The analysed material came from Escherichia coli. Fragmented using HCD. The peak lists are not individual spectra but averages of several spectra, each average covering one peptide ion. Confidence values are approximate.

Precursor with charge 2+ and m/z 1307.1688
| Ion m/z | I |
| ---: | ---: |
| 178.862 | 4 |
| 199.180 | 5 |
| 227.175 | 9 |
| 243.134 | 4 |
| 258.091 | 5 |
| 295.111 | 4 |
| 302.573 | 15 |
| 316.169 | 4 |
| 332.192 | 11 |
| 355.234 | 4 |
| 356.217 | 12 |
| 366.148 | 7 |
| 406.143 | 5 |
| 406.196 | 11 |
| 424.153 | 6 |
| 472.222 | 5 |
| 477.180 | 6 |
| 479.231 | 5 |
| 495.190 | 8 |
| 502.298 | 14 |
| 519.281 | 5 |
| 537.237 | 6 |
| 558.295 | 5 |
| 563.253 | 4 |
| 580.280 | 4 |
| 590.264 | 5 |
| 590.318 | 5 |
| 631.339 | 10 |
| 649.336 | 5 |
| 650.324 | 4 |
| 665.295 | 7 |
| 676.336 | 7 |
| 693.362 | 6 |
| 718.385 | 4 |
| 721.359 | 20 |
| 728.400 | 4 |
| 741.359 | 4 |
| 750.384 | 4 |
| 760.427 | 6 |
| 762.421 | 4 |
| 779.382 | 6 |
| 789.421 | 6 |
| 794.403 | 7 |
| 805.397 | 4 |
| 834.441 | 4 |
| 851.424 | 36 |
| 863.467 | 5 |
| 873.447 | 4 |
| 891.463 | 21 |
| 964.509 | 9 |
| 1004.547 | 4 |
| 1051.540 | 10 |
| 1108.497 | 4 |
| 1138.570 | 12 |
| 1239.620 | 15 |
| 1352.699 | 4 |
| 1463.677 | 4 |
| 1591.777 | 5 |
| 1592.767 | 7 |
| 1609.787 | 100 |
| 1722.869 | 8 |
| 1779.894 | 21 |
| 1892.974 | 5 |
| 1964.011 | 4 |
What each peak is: 332.192: y3 +NAK, 502.298: y5 +GI, 631.339: y6 +E, 794.403: y7 +Y, 851.424: y8 +G, 964.509: y9 +I, 1051.540: y10 +S, 1138.570: y11 +S, 1239.620: y12 +T, 1352.699: y13 +I, 1609.787: y15 +PC(+57.02), 805.397: y15(2+), 1722.869: y16 +L, 1779.894: y17 +G, 1892.974: y18 +L, 1964.011: y19 +A, 227.175: b2 +IL, 356.217: b3 +E, 519.281: b4 +Y, 650.324: b5 +M, 721.359: b6 +A, 834.441: b7 +L, 891.463: b8 +G, 1004.547: b9 +L, 1591.777: y15-H2O, 1592.767: y15-NH3, 873.447: b8-H2O, 199.180: a2, 693.362: a6, 863.467: a8, 243.134: internal LE, 258.091: internal PC(+57.02), 295.111: internal YM, 316.169: internal MAL, 355.234: internal ALGL, 366.148: internal YMA, 406.143: internal EYM-H2O, 406.196: internal LEY, 424.153: internal EYM, 472.222: internal PC(+57.02)IT, 479.231: internal YMAL, 495.190: internal EYMA, 537.237: internal LEYM
Ranked matches:
* ILEYMALGLPC(+57.02)ITSSIGYEGINAK | 0.99
PTMs: carbamidomethylation on C11; Elemental formula: C117H189N27O36S2; Explained intensity: 80%; Backbone bonds with an ion: 18 of 23; Order not shown by the fragments: P10-C11, G20-I21, N22-K24